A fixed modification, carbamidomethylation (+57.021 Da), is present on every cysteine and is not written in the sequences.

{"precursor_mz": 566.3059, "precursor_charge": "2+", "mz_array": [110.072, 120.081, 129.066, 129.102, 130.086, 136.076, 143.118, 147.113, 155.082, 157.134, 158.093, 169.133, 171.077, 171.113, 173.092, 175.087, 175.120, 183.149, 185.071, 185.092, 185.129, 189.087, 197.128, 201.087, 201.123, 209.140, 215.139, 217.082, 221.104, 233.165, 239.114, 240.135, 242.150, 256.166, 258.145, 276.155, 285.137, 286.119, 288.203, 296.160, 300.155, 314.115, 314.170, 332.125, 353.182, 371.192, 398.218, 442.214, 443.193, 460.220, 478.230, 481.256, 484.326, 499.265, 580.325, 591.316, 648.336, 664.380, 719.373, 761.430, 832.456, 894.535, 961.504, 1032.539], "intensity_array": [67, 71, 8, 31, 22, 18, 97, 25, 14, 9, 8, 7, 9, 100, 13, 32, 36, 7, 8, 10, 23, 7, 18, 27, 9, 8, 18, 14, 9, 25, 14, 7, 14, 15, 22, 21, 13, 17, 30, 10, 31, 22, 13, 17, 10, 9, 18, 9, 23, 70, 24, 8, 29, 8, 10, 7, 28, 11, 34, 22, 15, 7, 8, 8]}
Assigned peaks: 171.113: b2, 143.118: a2, 460.220: y3-H2O, 719.373: y6, 300.155: b3, 129.102: y1-H2O, 648.336: y5, 147.113: y1, 478.230: y3, 130.086: y1-NH3, 258.145: y2-H2O, 276.155: y2, 832.456: y7, 242.150: int(LAG), 314.170: int(AEL), 296.160: int(AEL-H2O), 371.192: int(ELAG), 961.504: y8, 481.256: y8++, 1032.539: y9, 591.316: y4
Best candidate: VAELAGIW[Oxidation]EK
Posterior probability: 0.90
Alternatives: none in contention
Modified residues: oxidation on W8; Precursor error: +0.1 ppm; Share of listed intensity explained: 44%; Cleavages seen: 9 of 9; Protein match: Spectrin alpha chain isoform X1 (LOC118262349, A0A9R0DVP7); Residues: 657-666; Precursor neutral mass: 1130.597 Da; Order taken from the database: none

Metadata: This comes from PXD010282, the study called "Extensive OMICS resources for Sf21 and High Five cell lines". The study's record names Spodoptera frugiperda and Trichoplusia ni. Experimental condition: strain: Sf21; material: cells; extract: tryptic peptides, high pH reversed-phase prefractionated; method: MaxQuant Andromeda peak list, HCD FTMS. The digestion used trypsin. Fragment m/z values are singly charged equivalents where a charge could be assigned, and as recorded otherwise.